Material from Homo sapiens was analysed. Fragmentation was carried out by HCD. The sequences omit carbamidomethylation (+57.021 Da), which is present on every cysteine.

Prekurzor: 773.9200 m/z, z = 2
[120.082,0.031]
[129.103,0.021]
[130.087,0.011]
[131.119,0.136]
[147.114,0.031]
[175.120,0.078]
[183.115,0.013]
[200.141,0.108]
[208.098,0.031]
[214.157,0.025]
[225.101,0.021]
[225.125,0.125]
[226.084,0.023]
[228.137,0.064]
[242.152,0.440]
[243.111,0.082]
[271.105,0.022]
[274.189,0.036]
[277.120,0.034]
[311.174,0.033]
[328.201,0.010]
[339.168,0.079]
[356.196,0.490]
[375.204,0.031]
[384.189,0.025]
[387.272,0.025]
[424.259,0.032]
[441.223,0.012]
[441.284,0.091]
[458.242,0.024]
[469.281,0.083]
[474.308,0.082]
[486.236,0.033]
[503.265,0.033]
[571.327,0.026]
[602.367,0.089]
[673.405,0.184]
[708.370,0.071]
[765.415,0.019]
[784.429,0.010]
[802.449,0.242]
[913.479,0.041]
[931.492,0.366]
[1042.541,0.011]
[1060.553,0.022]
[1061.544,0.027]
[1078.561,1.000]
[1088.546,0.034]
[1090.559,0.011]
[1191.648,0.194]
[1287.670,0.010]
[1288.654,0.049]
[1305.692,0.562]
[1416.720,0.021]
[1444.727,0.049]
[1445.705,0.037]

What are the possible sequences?
IQNIFEEAQSLVR
Conf.: very strong, 99%
Not ruled out: none close

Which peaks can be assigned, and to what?
y1 (175.120); y2 (274.189); y3 (387.272); y4 (474.308); y5 (602.367); y6 (673.405); y7 (802.449); y8 (931.492); y9 (1078.561); y10 (1191.648); y11 (1305.692); b2 (242.152); b3 (356.196); b4 (469.281); y8-H2O (913.479); y9-H2O (1060.553); y9-NH3 (1061.544); y11-H2O (1287.670); y11-NH3 (1288.654); y12-NH3 (1416.720); y12-H2O++ (708.370); b2-NH3 (225.125); b3-NH3 (339.168); a2 (214.157); a3 (328.201); a4 (441.284); precursor-NH3++ (765.415); internal NI-CO (200.141); internal NI (228.137); internal QN (243.111); internal FE (277.120); internal NIF (375.204); internal QNIF (503.265); F immonium (120.082)

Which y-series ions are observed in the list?
y1, y2, y3, y4, y5, y6, y7, y8, y9, y10 and y11.

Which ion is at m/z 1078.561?
m/z 1078.561 is labelled y9, which refers to the last 9 residues (FEEAQSLVR), charge 1+.

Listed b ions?
b2, b3 and b4.